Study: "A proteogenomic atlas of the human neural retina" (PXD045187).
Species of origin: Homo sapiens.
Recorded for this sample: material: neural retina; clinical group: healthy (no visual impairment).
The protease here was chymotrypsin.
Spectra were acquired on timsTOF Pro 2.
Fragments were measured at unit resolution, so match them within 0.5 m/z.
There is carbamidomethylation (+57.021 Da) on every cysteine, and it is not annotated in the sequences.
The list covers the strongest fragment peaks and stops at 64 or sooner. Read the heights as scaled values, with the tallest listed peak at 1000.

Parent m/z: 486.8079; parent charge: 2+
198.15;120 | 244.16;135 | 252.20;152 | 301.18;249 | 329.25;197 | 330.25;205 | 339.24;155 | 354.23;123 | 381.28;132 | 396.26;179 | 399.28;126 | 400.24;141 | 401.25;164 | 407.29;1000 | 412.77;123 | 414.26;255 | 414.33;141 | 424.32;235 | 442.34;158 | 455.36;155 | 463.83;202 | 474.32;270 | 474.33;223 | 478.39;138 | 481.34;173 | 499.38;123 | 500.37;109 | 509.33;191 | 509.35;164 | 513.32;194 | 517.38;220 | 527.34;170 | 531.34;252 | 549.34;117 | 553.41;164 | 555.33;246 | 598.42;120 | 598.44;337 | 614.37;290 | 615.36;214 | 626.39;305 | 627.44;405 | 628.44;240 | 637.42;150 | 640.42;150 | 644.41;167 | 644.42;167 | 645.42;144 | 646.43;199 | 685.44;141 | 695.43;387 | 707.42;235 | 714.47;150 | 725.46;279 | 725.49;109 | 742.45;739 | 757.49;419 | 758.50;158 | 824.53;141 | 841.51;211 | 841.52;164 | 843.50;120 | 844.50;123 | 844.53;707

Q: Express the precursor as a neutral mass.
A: 971.601 Da, where the mass equals 2 times (m/z − 1.00728).

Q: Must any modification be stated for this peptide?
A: None.

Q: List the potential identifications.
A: KSLLGKDVL
Certainty: 99%

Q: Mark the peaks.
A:
* 474.32 = y4
* 531.34 = y5
* 644.41 = y6
* 757.49 = y7
* 844.53 = y8
* 329.25 = b3
* 442.34 = b4
* 499.38 = b5
* 627.44 = b6
* 742.45 = b7
* 841.51 = b8
* 513.32 = y5-H2O
* 198.15 = b2-H2O
* 424.32 = b4-H2O
* 481.34 = b5-H2O
* 725.46 = b7-NH3
* 824.53 = b8-NH3
* 301.18 = a3
* 758.50 = y7 M+1

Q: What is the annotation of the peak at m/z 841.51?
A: The peak at m/z 841.51 is assigned to b8, which represents the first 8 residues (KSLLGKDV), charge 1+.

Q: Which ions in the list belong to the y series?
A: y4, y5, y6, y7 and y8.